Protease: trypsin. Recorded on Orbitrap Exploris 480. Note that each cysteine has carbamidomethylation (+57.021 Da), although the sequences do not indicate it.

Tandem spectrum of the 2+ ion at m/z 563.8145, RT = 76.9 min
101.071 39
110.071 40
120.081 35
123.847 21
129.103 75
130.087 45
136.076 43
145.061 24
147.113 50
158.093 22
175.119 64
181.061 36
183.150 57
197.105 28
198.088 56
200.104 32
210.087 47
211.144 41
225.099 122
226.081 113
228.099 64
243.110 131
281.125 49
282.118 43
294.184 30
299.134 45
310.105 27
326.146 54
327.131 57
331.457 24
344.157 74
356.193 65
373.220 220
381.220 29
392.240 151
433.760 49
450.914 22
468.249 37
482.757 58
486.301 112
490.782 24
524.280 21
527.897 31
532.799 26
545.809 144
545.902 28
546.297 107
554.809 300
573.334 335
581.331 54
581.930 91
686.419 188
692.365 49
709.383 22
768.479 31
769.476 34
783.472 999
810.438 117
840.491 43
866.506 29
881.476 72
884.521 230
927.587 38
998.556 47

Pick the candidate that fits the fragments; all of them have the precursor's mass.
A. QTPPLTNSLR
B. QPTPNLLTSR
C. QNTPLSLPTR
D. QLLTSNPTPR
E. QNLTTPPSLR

QNTPLSLPTR, choice C. b and y ions matched: 2 for A, 2 for B, 11 for C, 3 for D and 5 for E.

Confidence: 0.99
Peak identities: 783.472: y7, 573.334: y5, 554.809: precursor-H2O++, 884.521: y8, 373.220: y3, 686.419: y6, 392.240: y7++, 243.110: b2, 225.099: b2-H2O, 226.081: b2-NH3, 486.301: y4, 344.157: b3, 356.193: y3-NH3, 175.119: y1, 183.150: PL-CO internal, 327.131: b3-NH3, 326.146: b3-H2O, 433.760: y8-H2O++, 998.556: y9, 211.144: PL internal, 101.071: a1, 866.506: y8-H2O, 490.782: y9-H2O++, 158.093: y1-NH3